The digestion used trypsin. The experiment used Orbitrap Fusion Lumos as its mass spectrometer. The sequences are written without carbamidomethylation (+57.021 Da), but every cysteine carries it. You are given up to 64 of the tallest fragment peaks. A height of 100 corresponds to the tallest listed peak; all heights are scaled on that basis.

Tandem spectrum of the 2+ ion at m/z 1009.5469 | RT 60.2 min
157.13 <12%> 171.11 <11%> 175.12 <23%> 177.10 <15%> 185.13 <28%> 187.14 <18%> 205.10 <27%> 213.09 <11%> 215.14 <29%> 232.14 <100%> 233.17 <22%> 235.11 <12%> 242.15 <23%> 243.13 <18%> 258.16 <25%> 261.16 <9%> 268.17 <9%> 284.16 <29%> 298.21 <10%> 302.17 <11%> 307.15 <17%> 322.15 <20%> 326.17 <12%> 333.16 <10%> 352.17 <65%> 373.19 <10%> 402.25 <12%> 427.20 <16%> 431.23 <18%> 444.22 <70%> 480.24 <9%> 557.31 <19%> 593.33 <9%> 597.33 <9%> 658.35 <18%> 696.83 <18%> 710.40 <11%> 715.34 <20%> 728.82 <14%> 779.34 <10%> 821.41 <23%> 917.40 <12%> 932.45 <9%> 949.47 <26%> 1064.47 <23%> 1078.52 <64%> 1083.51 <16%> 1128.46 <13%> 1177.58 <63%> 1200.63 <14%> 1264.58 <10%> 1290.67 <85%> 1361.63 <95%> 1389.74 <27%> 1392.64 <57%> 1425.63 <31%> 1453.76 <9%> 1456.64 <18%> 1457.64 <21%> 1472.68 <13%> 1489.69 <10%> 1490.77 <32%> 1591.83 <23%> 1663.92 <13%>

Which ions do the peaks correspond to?
175.12 -> y1+, 232.14 -> y2+, 444.22 -> y4+, 557.31 -> y5+, 658.35 -> y6+, 821.41 -> y7+, 949.47 -> y8+, 1078.52 -> y9+, 1177.58 -> y10+, 1290.67 -> y11+, 1389.74 -> y12+, 1591.83 -> y14+, 185.13 -> b2+, 298.21 -> b3+, 427.20 -> y4-NH3+, 932.45 -> y8-NH3+, 710.40 -> b7-H2O+, 157.13 -> a2+, 187.14 -> TL-CO internal, 213.09 -> PD internal, 215.14 -> TL internal, 243.13 -> LE internal, 284.16 -> TTV-H2O internal, 302.17 -> TTV internal, 326.17 -> LPD internal

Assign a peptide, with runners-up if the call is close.
LALETTVLVEQYTLPDGR (99%)

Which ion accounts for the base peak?
That peak, m/z 232.14, is y2+: the last 2 residues (GR), charge 1+.

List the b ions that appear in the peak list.
b2 and b3.

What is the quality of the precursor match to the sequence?
Error in ppm: +3.0 (calculated m/z 1009.5439).

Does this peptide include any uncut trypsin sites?
The peptide contains none.